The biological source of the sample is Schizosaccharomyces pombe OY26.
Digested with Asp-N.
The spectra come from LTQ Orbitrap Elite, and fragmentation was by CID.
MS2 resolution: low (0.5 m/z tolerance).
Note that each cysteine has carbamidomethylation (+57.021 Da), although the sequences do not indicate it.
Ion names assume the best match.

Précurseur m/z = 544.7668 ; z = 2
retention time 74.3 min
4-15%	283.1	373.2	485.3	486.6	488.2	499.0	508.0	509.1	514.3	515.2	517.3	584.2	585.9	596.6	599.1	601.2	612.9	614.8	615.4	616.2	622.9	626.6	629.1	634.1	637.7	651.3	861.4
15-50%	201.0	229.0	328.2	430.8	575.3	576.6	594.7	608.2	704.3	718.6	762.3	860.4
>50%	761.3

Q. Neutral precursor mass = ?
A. Neutral mass = 2 × (m/z − 1.00728) = 1087.519 Da.

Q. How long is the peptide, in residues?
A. Length: 9 residues.

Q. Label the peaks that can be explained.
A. {"a2": 201.0, "b2": 229.0, "b3": 328.2, "y3": 373.2, "y7++": 430.8, "y4": 488.2, "b4": 514.3, "b4 isotope": 515.2, "y5": 575.3, "b5": 601.2, "y6": 761.3, "y6 isotope": 762.3, "y7": 860.4, "y7 isotope": 861.4}

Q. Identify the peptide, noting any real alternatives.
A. DLVWSDPEK
How sure: near certain, 99%

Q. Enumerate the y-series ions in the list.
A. y3, y4, y5, y6 and y7.

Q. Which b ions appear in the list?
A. b2, b3, b4 and b5.

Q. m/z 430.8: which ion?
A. Assignment for m/z 430.8: y7++, i.e. the last 7 residues (VWSDPEK), charge 2+.

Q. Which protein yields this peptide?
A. Serine/threonine-protein phosphatase PP1-2 (sds21, P23880), residues 199 to 207.